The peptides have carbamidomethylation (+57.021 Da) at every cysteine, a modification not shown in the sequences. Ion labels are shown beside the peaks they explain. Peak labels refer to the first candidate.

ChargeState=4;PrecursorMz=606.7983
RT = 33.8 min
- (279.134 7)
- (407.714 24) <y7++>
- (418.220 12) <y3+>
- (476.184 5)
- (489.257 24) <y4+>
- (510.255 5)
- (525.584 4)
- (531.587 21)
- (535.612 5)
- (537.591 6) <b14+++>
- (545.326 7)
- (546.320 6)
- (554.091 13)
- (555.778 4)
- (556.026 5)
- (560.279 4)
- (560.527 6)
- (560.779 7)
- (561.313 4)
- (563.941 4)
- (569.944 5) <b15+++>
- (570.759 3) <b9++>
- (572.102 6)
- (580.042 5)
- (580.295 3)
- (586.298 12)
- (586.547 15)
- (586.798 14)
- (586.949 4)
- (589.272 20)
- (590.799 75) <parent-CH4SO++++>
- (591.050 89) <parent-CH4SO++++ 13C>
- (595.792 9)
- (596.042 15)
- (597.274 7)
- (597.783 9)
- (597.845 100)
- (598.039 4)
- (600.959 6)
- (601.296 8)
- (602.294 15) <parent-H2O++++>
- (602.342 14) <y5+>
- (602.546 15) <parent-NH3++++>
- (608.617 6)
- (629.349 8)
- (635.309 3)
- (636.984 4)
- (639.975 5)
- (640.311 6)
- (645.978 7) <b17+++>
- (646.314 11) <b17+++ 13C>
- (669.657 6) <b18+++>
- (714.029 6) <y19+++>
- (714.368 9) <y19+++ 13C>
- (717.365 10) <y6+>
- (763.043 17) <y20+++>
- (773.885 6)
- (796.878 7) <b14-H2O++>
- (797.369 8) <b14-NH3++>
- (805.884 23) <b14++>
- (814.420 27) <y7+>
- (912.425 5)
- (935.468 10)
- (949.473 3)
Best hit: HM[Oxidation]ERLAEQEKSGPTPDIAGRW (0.90)
Formula: C103H162N32O34S
Monoisotopic mass: 2423.1652 Da
Mass error: -0.5 ppm
Share of listed intensity explained: 51%
Cleavages seen: 8 of 20
Protein: Plastid lipid-associated protein/fibrillin conserved domain-containing protein (CHLRE_12g534250v5, A8IVP7)
Precursor neutral mass: 2423.164 Da
Order taken from the database: E3-E9, K10-T14, G19-W21

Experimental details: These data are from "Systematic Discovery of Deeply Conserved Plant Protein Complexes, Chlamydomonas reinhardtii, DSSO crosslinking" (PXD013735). Organism of origin: Chlamydomonas reinhardtii. Sample details: run type: fraction series; strain: UTEX 90; material: whole-cell native extract; treatment: DSSO crosslinking (0.5 mM, 1 hour); extract: size exclusion chromatography fraction of native extract; fraction: SEC fraction 16. Protease used: chymotrypsin. Fragmentation by CID; spectra measured on Orbitrap Fusion Lumos.